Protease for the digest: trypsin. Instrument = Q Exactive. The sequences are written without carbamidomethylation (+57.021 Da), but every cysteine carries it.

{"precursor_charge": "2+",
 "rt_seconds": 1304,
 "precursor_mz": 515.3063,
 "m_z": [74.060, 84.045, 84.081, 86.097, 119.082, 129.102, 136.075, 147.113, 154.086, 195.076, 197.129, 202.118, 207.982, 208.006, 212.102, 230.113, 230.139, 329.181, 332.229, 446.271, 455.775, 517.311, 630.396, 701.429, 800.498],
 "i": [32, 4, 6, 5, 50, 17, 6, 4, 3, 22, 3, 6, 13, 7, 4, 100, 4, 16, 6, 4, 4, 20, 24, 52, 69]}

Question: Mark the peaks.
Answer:
b2	230.113
y8	800.498
y7	701.429
a1	74.060
y6	630.396
y5	517.311
y1-H2O	129.102
b3	329.181
a2	202.118
immonium K-NH3	84.081
y3	332.229
immonium L/I	86.097
b2-H2O	212.102
y1	147.113
y4	446.271
immonium Q-NH3	84.045

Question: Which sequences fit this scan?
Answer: TQVALANGKK
Posterior probability: 99%

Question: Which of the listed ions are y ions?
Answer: y1, y3, y4, y5, y6, y7 and y8.